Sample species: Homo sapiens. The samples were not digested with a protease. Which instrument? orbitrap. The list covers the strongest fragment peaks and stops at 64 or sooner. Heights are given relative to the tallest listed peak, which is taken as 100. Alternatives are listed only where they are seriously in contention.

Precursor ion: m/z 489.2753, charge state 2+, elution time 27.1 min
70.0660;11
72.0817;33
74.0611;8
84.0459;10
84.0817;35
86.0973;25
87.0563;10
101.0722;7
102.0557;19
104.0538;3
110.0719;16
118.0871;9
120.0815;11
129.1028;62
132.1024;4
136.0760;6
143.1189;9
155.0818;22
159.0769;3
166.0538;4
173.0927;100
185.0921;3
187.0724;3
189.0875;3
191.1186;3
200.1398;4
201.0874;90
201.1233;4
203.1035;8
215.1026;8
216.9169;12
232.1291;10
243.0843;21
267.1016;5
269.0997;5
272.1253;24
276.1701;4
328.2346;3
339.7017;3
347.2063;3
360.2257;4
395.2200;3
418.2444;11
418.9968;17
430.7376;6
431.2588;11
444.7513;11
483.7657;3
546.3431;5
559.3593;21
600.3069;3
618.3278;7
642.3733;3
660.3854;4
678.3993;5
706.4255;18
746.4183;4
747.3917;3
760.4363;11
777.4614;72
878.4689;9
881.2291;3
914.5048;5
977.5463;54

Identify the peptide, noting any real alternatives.
AEAFKAKNV
Probability: 0.99

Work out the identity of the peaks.
imm V at 72.0817; imm E-H2O at 84.0459; imm K-NH3 at 84.0817; imm N at 87.0563; imm E at 102.0557; y1+ at 118.0871; imm F at 120.0815; a2+ at 173.0927; int. KA at 200.1398; b2+ at 201.0874; y2-NH3+ at 215.1026; y2+ at 232.1291; b3+ at 272.1253; int. FK at 276.1701; int. KAK at 328.2346; int. AFK at 347.2063; y3+ at 360.2257; int. AFKA at 418.2444; b8++ at 430.7376; y4+ at 431.2588; y8-H2O++ at 444.7513; y5+ at 559.3593; b6-H2O+ at 600.3069; b6+ at 618.3278; y6+ at 706.4255; b7+ at 746.4183; y7-NH3+ at 760.4363; y7+ at 777.4614; parent+ at 977.5463

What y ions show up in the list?
y1, y2, y3, y4, y5, y6 and y7.

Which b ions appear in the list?
b2, b3, b6, b7 and b8.

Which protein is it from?
WW domain-containing oxidoreductase (WWOX, Q9NZC7), residues 194 to 202.

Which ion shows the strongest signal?
The ion a2+ accounts for m/z 173.0927: the first 2 residues (AE), charge 1+, minus CO.